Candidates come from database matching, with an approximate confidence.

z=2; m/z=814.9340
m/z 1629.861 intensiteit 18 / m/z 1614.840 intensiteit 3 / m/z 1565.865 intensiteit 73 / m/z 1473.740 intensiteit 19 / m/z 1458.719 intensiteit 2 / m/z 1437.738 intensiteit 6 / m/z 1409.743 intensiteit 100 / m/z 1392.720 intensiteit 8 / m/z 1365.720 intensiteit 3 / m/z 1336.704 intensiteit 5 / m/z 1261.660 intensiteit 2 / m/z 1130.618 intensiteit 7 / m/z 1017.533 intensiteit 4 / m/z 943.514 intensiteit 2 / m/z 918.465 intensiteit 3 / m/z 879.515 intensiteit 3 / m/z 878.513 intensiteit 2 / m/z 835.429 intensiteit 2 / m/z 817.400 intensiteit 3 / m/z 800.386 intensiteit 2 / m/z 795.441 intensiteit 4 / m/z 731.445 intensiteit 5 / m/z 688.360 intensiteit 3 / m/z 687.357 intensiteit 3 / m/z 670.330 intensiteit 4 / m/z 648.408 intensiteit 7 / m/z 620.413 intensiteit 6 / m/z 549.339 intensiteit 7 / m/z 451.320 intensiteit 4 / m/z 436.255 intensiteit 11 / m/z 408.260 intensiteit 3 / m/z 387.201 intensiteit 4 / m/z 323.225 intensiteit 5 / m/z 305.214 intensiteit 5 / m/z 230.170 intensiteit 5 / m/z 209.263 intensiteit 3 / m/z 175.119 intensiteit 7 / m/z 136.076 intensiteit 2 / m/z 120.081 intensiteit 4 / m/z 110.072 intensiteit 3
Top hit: [TMTpro]-MLVM[Oxidation]FPWTQR
ID confidence: 0.99
Elemental formula: C69[13C]7H118N16[15N]2O17S2; Error: -0.3 ppm; Organism: Python bivittatus; Measured neutral mass: 1627.853 Da; Stretches of unproven order: P6-Q9
Annotation:
175.12 y(1)+
687.36 y(5)+
436.26 b(1)+
549.34 b(2)+
648.41 b(3)+
795.44 b(4)+
387.20 y(3)-NH3+
670.33 y(5)-NH3+
817.40 y(6)-NH3+
731.45 b(4)-CH4SO+
878.51 b(5)-CH4SO+
408.26 a(1)+
620.41 a(3)+
120.08 imm. F
305.21 cleaved tag

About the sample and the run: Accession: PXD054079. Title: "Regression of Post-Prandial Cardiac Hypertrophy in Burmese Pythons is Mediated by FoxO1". The analysed material came from Python bivittatus. Sample details: material: heart ventricle tissue; mixed: pooled feeding timepoints (TMT multiplex). Peptides were produced with trypsin as the protease. MS instrument: Q Exactive HF-X. Where isotope peaks gave a fragment's charge, it was converted to its singly charged m/z.